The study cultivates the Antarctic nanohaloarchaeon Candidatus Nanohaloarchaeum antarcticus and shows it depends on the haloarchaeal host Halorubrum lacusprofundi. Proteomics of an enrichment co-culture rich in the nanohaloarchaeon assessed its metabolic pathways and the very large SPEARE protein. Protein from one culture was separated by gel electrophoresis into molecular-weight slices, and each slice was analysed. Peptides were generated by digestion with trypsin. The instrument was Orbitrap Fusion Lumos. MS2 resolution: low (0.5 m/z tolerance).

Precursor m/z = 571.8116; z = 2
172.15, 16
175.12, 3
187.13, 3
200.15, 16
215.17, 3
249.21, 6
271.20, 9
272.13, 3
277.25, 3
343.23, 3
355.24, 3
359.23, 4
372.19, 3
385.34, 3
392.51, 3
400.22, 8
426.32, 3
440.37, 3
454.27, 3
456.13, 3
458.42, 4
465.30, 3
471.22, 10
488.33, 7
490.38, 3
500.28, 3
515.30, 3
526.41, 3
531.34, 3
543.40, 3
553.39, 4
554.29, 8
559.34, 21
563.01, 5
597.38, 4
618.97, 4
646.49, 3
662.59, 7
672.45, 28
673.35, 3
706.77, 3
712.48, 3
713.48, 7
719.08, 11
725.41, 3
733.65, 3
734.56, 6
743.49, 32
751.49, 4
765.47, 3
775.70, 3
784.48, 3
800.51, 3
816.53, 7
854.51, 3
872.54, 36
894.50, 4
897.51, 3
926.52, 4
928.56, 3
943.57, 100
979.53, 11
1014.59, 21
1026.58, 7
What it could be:
1) (cam)-AAAEALAELAR (80%)
2) another sequence or form (20%)
Precursor neutral mass: 1141.609 Da
Ions assigned:
| m/z | ion |
|---|---|
| 172.15 | a2+ |
| 175.12 | y1+ |
| 200.15 | b2+ |
| 271.20 | b3+ |
| 359.23 | y3+ |
| 400.22 | b4+ |
| 471.22 | b5+ |
| 488.33 | y4+ |
| 559.34 | y5+ |
| 672.45 | y6+ |
| 673.35 | y6+ isotope |
| 725.41 | y7-H2O+ |
| 743.49 | y7+ |
| 784.48 | b8+ |
| 854.51 | y8-H2O+ |
| 872.54 | y8+ |
| 897.51 | b9+ |
| 926.52 | y9-NH3+ |
| 943.57 | y9+ |
| 1014.59 | y10+ |